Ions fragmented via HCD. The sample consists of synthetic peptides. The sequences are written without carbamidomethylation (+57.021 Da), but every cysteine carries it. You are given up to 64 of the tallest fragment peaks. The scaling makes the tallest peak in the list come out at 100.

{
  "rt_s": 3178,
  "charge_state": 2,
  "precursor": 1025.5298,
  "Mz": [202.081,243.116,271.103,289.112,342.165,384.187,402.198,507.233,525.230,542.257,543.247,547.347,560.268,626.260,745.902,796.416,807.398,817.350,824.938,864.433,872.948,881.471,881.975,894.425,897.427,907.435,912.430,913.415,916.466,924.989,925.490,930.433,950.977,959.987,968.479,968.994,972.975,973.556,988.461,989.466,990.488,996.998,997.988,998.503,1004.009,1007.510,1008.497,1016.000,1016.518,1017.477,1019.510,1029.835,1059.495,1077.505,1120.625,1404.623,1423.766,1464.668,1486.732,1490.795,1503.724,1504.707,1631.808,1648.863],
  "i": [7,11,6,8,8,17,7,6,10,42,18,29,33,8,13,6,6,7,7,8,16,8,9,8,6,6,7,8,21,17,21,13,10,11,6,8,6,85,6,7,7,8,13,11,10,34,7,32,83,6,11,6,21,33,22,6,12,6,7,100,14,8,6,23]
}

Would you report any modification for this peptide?
No, there is none to report.

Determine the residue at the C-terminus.
L/I = leucine or isoleucine.

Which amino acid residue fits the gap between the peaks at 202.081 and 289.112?
Taking the difference yields 87.031, in agreement with serine (S), residue mass 87.032.

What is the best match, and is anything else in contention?
NSSLGTPCLFPETVKISSL 0.99

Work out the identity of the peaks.
547.35: y5+ | 973.56: y9+ | 1120.63: y10+ | 1490.80: y13+ | 745.90: y13++ | 796.42: y14++ | 1648.86: y15+ | 824.94: y15++ | 881.47: y16++ | 924.99: y17++ | 202.08: b2+ | 289.11: b3+ | 402.20: b4+ | 560.27: b6+ | 817.35: b8+ | 930.43: b9+ | 1077.51: b10+ | 1503.72: b14+ | 1631.81: b15+ | 872.95: b16++ | 916.47: b17++ | 959.99: b18++ | 271.10: b3-H2O+ | 384.19: b4-H2O+ | 542.26: b6-H2O+ | 543.25: b6-NH3+ | 912.43: b9-H2O+ | 913.42: b9-NH3+ | 1059.50: b10-H2O+ | 807.40: b15-H2O++ | 864.43: b16-NH3++ | 950.98: b18-H2O++ | 1016.52: prec-H2O++ | 881.98: y16++ 13C | 925.49: y17++ 13C

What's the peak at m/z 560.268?
That's b6+ at m/z 560.268, in other words the first 6 residues (NSSLGT), charge 1+.

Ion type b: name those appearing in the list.
b2, b3, b4, b6, b8, b9, b10, b14, b15, b16, b17 and b18.

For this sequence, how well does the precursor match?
-0.1 ppm, based on a calculated m/z of 1025.5299.